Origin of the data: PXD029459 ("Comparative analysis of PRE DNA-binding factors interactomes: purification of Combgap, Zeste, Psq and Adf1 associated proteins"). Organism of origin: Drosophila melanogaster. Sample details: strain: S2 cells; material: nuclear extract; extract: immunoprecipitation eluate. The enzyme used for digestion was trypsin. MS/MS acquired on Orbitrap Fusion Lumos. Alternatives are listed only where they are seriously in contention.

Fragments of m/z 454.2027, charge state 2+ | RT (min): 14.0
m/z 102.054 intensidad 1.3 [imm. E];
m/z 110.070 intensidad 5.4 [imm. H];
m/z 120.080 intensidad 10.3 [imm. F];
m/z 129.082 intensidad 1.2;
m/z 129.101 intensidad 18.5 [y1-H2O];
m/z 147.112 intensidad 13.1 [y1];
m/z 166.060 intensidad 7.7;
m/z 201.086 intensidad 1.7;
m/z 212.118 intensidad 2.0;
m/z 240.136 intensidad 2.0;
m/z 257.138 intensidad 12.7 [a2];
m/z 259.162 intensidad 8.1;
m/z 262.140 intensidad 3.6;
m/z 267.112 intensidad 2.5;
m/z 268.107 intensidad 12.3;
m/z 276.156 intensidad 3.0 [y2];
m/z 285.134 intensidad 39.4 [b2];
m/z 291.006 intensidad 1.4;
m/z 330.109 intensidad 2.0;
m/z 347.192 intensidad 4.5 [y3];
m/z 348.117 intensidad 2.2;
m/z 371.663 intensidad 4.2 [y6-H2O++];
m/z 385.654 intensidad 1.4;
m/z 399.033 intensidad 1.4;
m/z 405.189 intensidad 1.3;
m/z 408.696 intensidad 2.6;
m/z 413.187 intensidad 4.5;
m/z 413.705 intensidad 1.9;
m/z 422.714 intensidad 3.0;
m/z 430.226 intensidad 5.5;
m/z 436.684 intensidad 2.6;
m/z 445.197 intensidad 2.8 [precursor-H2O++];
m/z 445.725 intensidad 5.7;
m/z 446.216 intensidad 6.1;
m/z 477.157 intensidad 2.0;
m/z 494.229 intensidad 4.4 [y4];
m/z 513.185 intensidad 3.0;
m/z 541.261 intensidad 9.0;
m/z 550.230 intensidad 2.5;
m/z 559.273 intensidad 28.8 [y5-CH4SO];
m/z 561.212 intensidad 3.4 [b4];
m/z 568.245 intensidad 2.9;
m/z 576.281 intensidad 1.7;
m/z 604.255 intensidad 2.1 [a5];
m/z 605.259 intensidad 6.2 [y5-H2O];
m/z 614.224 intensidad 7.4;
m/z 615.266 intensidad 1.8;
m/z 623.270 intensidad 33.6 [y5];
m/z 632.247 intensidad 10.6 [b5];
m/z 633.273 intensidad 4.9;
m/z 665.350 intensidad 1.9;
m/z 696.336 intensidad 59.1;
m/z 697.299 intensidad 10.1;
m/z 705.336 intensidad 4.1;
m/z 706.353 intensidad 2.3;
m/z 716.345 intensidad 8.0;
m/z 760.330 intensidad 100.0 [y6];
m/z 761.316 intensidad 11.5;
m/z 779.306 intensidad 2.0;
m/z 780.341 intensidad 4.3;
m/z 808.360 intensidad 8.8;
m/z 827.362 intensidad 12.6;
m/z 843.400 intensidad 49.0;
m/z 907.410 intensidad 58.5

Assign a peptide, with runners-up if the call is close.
{"FHEM(+15.99)AEK": "99%"}